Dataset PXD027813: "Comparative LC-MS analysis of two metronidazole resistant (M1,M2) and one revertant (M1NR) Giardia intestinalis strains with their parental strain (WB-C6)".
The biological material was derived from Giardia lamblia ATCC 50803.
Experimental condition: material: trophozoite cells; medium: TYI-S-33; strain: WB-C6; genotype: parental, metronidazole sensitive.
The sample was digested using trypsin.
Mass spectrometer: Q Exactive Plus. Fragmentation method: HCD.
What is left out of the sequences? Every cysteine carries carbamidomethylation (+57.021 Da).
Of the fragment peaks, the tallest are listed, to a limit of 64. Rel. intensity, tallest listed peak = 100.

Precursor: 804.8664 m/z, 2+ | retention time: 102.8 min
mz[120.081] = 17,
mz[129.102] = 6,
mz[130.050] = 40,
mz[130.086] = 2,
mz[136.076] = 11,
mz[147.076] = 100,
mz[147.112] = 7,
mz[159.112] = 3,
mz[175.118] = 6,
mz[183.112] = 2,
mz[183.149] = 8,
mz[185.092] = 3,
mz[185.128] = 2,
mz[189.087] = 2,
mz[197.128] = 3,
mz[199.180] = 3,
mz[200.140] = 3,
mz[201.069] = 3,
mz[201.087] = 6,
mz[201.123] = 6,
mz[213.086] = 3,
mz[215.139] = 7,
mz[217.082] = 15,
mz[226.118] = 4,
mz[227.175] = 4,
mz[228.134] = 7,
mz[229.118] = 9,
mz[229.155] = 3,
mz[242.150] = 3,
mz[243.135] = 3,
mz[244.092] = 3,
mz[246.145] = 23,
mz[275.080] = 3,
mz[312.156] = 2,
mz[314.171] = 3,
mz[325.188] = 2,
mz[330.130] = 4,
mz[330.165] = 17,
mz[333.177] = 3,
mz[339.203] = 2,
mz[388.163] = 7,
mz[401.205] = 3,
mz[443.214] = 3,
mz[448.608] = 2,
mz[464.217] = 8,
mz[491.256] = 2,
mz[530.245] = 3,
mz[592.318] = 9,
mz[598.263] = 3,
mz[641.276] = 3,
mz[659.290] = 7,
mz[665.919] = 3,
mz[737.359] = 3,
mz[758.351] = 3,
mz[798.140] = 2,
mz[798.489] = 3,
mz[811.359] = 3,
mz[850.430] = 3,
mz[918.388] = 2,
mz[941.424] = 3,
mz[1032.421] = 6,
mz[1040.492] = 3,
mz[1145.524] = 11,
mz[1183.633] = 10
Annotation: {"y1 +Q": 147.08, "y2 +V": 246.15, "y3 +S": 333.18, "y4 +M": 464.22, "b2 +SE": 217.08, "b3 +L": 330.17, "b4 +A": 401.21, "b5 +E": 530.25, "b6 +E": 659.29, "b7 +V": 758.35, "b8 +C": 918.39, "b9 +N": 1032.42, "b10 +I": 1145.52, "y1-NH3": 130.05, "y2-H2O": 228.13, "y2-NH3": 229.12, "b3-H2O": 312.16, "b6-H2O": 641.28, "a2": 189.09, "internal LA": 185.13, "internal AE": 201.09, "internal EL-CO": 215.14, "internal EL": 243.14, "internal CN": 275.08, "internal ELA": 314.17, "internal AEE": 330.13, "internal CNI": 388.16, "internal ELAE": 443.21}
Ranked matches:
1) SELAEEVCNIMSVQ: 0.99
Calculated monoisotopic mass: 1607.7171 Da
Mass error: +0.7 ppm
Intensity explained: 66%
Backbone bonds with an ion: 12 of 13
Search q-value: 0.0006
Protein match: Small ribosomal subunit protein uS5 (GL50803_008118, A8BMZ1)
Measured neutral mass: 1607.718 Da